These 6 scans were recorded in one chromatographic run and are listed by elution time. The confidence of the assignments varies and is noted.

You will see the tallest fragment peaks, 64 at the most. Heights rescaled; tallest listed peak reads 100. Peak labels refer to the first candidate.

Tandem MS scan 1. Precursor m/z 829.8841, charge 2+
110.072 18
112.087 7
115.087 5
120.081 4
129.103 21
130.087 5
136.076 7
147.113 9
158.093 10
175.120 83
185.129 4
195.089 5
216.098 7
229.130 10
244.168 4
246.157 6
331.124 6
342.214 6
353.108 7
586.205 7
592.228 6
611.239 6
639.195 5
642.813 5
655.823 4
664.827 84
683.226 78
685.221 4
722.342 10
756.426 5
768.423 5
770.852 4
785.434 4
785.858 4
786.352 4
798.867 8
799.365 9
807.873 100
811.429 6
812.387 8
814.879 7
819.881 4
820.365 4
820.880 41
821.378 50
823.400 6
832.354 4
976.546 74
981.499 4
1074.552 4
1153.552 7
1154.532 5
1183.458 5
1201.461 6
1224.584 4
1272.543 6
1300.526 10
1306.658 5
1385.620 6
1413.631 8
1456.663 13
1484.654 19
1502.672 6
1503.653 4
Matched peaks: R-NH3 immonium 112.087; y1-NH3 158.093; y1 175.120; LA internal 185.129; b2 216.098; y2-NH3 229.130; y2 246.157; SAGD internal 331.124; y3-NH3 342.214; b3 353.108; b7 683.226; y15^2 722.342; y16-NH3^2 770.852; parent-H2O^2 820.880; parent-NH3^2 821.378; y10 976.546; y11-NH3 1074.552; b13-H2O 1183.458; b13 1201.461; a14 1272.543; b14 1300.526; y14 1306.658; a16 1456.663; b16 1484.654
Matches:
* TNDSAGDGTTTASVLAR + a sodium ion in place of a proton (+21.982 Da) (site open) (0.30)
* none of these (0.70)

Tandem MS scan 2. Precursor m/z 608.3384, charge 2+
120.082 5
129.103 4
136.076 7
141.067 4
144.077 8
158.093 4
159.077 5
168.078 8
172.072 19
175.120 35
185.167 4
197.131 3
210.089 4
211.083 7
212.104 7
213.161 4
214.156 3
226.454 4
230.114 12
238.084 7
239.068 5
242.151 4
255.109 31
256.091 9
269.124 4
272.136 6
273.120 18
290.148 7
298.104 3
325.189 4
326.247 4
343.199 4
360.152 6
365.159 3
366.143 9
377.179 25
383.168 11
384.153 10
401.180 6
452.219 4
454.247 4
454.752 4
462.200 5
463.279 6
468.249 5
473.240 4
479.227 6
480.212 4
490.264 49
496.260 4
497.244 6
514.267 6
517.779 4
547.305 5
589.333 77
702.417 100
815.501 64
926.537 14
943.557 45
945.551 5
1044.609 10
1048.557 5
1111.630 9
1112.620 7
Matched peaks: GT-H2O internal 141.067; a2 144.077; y1-NH3 158.093; GT internal 159.077; b2 172.072; y1 175.120; LV-CO internal 185.167; TQ-H2O internal 212.104; LV internal 213.161; QL-CO internal 214.156; TQ internal 230.114; QL internal 242.151; b3-H2O 255.109; b3-NH3 256.091; y2-H2O 272.136; b3 273.120; y2 290.148; LLV internal 326.247; y6-NH3^2 343.199; y3-NH3 360.152; y3 377.179; b4-H2O 383.168; b4-NH3 384.153; b4 401.180; y8-H2O^2 463.279; y4-NH3 473.240; y4 490.264; b5 514.267; y5 589.333; y6 702.417; y7 815.501; b9 926.537; y8 943.557; y9 1044.609
Matches:
* NGTQLLVLSDR (0.75)
* none of these (0.25)

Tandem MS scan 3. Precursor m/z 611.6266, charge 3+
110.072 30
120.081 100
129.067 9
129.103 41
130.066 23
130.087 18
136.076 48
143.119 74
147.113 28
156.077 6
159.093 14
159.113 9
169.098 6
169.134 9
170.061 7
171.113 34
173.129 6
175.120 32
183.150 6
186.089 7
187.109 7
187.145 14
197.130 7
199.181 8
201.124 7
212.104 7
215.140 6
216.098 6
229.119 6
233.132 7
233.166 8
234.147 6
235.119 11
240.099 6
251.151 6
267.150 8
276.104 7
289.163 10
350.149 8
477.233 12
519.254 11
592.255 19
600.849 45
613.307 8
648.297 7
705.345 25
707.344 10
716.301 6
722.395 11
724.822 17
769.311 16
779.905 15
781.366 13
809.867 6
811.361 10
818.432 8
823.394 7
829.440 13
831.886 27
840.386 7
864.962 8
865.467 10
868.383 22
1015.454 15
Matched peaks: Y immonium 136.076; a2 143.119; b2 171.113; y1 175.120; y2 289.163; y4 519.254; y5 648.297; y12-NH3^2 716.301; y12^2 724.822; y13^2 781.366; y6 811.361; y14^2 831.886
Matches:
* GITINTATVEYETENR + a sodium ion in place of a proton (+21.982 Da) (site open) (0.90)

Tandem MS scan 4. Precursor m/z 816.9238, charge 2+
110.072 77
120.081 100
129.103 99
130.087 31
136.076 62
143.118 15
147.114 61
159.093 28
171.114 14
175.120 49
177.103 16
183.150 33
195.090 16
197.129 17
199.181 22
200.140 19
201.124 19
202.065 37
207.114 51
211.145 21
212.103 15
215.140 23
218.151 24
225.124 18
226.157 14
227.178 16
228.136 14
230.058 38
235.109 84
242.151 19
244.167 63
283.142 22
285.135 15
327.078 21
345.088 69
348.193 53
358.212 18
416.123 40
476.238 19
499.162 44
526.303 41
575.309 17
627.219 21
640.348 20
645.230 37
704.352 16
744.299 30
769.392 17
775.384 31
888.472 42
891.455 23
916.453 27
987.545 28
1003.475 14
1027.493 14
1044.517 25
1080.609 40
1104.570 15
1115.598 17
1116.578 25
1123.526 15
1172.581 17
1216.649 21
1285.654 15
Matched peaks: F immonium 120.081; y1-H2O 129.103; y1-NH3 130.087; y1 147.114; a2 207.114; y2-H2O 226.157; b2 235.109; y2 244.167; NPA internal 283.142; b3 348.193; y3 358.212; y5 526.303; y6 640.348; y7 769.392; y8 916.453; y9-NH3 1027.493; y9 1044.517; y10 1172.581; y11 1285.654
Matches:
* SFILQQFENPANPK (0.99)
Mods: none
Mass error: +1.4 ppm
Intensity explained: 39%

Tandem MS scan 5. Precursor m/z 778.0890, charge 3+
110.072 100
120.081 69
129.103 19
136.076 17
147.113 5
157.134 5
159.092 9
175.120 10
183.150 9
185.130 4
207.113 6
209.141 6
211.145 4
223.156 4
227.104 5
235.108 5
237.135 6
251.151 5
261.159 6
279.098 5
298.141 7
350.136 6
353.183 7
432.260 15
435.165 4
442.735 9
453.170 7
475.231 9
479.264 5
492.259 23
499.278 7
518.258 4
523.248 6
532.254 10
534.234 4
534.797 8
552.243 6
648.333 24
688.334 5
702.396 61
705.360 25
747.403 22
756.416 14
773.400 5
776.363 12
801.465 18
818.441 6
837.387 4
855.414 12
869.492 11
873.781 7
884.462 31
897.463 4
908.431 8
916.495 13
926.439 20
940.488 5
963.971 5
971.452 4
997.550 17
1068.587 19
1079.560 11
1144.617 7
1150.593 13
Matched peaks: Y immonium 136.076; W immonium 159.092; y1 175.120; AYD internal 350.136; y4-NH3 475.231; y4 492.259; b9^2 499.278; b10^2 534.797; y6 702.396; y7 801.465; b8 869.492; y8 916.495; b9 997.550; b10 1068.587; y9 1079.560; y10 1150.593
Matches:
* KWVGGEVIQAIAYDVPIPGYR isolated at M+1 (0.85)
* KWVGGEVLQALAYDVPIPGYR isolated at M+1 (0.15)
Mass alone cannot separate the I and L versions.
Mods: none
Intensity explained: 31%

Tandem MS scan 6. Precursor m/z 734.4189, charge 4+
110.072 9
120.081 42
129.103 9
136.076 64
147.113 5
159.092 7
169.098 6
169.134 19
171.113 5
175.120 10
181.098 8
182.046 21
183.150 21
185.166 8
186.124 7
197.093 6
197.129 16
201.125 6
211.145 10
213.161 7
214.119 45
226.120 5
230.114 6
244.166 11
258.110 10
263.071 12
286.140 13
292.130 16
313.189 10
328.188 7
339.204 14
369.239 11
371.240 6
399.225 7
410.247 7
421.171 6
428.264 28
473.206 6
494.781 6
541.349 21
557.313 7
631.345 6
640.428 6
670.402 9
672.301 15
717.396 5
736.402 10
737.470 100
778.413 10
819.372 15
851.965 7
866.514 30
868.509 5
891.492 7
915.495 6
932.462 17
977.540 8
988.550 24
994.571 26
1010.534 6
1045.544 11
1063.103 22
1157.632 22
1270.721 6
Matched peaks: nothing assigned
Matches: no confident match

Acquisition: Peptides were produced with trypsin as the protease. The fragments were produced by HCD.